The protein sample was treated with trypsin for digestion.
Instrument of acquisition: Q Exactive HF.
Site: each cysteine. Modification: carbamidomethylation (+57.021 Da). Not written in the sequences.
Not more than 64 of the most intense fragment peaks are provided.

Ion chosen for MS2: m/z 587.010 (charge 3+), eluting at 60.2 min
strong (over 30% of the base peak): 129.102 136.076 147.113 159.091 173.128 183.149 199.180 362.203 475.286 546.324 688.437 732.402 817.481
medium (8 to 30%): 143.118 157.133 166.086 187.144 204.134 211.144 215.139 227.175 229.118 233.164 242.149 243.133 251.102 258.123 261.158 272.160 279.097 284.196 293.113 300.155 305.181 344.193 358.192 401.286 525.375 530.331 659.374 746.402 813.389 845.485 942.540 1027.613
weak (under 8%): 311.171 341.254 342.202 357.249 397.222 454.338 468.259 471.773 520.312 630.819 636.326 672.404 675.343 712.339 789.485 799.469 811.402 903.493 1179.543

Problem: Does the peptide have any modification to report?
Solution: None to report.

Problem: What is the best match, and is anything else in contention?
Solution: KIVIAYEPIWAIGTGK
Match confidence: 99%
Other possibilities: nothing close

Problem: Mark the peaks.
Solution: 147.11 (y1); 204.13 (y2); 305.18 (y3); 362.20 (y4); 475.29 (y5); 546.32 (y6); 732.40 (y7); 845.49 (y8); 942.54 (y9); 471.77 (y9^2); 341.25 (b3); 454.34 (b4); 525.38 (b5); 688.44 (b6); 817.48 (b7); 1027.61 (b9); 129.10 (y1-18); 344.19 (y4-18); 358.19 (y7-17^2); 799.47 (b7-18); 789.49 (a7); 183.15 (internal-PI-28); 211.14 (internal-PI); 242.15 (internal-AIG); 258.12 (internal-WA); 272.16 (internal-IGT); 284.20 (internal-VIA); 293.11 (internal-YE); 397.22 (internal-PIW); 468.26 (internal-PIWA); 136.08 (immonium Y); 159.09 (immonium W)

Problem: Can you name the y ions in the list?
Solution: y1, y2, y3, y4, y5, y6, y7, y8 and y9.

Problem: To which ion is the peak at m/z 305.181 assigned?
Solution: For m/z 305.181, the assignment is y3: the last 3 residues (TGK), charge 1+.